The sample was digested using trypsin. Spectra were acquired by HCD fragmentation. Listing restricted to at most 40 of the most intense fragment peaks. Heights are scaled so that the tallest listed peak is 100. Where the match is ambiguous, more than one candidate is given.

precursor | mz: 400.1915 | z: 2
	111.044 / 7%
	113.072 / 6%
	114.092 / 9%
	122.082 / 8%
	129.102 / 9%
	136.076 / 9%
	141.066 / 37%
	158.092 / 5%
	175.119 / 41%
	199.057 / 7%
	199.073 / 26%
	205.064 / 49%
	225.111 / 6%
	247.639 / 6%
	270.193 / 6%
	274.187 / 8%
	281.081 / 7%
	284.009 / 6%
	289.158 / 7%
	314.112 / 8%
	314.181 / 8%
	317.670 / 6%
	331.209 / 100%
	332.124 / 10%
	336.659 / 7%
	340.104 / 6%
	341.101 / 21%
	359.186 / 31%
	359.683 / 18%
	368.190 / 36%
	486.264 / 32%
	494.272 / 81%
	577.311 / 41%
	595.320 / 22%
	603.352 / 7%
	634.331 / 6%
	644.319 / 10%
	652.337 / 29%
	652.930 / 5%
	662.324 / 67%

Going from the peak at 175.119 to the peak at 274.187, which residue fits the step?
That is a gap of 99.068, so it matches valine (V) (residue mass 99.068).

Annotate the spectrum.
175.119 y1 +R; 274.187 y2 +V; 331.209 y3 +G; 494.272 y4 +Y; 247.639 y4^2+; 595.320 y5 +T; 652.337 y6 +G; 205.064 b2 +M(ox)G; 158.092 y1-NH3; 314.181 y3-NH3; 577.311 y5-H2O; 289.158 y5-H2O^2+; 634.331 y6-H2O; 317.670 y6-H2O^2+; 141.066 b2-CH4SO; 368.190 prec-CH4SO^2+; 136.076 immonium Y

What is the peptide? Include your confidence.
M(ox)GTYGVR [very high]

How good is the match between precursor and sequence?
Theory gives m/z 400.1920; the error is then -1.2 ppm.